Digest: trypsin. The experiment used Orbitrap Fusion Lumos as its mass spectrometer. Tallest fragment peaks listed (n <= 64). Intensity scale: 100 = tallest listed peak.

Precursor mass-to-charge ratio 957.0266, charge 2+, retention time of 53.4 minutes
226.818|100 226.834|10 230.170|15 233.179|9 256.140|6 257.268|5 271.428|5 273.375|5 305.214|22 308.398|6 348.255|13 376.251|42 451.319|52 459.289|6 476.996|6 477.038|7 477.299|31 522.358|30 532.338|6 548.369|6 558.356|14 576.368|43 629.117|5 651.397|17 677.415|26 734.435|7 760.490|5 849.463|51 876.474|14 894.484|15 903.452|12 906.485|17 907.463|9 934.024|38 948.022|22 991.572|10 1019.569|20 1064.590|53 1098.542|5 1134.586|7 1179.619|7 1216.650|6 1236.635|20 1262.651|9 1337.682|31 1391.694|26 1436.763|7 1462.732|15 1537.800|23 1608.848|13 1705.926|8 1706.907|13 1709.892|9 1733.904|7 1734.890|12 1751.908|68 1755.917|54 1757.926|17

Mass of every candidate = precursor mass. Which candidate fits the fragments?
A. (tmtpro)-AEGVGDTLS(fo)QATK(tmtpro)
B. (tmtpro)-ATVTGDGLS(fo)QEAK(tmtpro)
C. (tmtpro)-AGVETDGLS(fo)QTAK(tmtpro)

The answer is (tmtpro)-ATVTGDGLS(fo)QEAK(tmtpro), option B.

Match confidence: 90%
What each peak is: 451.32 = y1 +K(tmtpro) | 522.36 = y2 +A | 651.40 = y3 +E | 894.48 = y5 +S(fo)Q | 1064.59 = y7 +GL | 1179.62 = y8 +D | 1236.64 = y9 +G | 1337.68 = y10 +T | 1436.76 = y11 +V | 1537.80 = y12 +T | 376.25 = b1 +(tmtpro)-A | 477.30 = b2 +T | 576.37 = b3 +V | 677.42 = b4 +T | 734.44 = b5 +G | 849.46 = b6 +D | 906.49 = b7 +G | 1019.57 = b8 +L | 1134.59 = b9 +S(fo) | 1262.65 = b10 +Q | 1391.69 = b11 +E | 1462.73 = b12 +A | 876.47 = y5-H2O | 459.29 = b2-H2O | 558.36 = b3-H2O | 348.26 = a1 | 548.37 = a3 | 991.57 = a8 | 948.02 = p-H2O^2+ | 305.21 = cleaved tag